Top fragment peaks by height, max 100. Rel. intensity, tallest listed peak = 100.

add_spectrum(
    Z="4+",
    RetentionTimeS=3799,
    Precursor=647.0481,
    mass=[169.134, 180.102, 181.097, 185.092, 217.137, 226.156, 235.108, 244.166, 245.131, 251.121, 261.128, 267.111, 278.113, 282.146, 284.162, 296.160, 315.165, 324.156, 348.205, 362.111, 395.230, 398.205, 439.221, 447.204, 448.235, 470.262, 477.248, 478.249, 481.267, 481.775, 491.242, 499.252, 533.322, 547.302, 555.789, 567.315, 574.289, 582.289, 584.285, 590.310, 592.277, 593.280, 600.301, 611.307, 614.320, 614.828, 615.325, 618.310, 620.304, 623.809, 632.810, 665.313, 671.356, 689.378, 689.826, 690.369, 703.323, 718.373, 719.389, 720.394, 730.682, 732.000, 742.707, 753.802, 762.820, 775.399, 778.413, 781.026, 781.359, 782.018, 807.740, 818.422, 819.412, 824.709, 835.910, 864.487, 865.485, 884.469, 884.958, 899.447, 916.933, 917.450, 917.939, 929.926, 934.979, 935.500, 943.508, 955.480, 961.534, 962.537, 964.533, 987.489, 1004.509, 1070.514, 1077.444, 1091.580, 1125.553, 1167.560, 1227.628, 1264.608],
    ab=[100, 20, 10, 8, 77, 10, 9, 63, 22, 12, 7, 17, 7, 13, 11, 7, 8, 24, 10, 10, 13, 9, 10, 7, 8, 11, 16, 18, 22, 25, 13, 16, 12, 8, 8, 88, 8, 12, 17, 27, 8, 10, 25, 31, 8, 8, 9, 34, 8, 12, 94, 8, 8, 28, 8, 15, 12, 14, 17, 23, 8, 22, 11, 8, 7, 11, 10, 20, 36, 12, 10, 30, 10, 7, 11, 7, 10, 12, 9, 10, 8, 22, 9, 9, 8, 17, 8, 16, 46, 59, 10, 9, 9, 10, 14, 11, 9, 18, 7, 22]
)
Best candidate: LMFSNC[Carbamidomethyl]YKYNPPDHD[Carbamidomethyl]VVAMAR
Match confidence: 70%
Annotation: a2 217.14 | b2 245.13 | int. SNC[Carbamidomethyl] 362.11 | y4 448.24 | y8²⁺ 478.25 | y5 547.30 | y10²⁺ 584.29 | b5 593.28 | y11-H2O²⁺ 623.81 | y11²⁺ 632.81 | y12²⁺ 689.83 | y18³⁺ 732.00 | y19³⁺ 781.03 | y19³⁺ iso1 781.36 | y7 818.42 | y20³⁺ 824.71 | y15²⁺ 916.93 | y8 955.48 | y9 1070.51 | y10 1167.56 | y11 1264.61

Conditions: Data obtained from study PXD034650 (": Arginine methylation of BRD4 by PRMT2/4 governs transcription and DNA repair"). The sample originates from Homo sapiens. The protease used was trypsin. The fragmentation method was HCD, and the measurements were made on Orbitrap Fusion Lumos.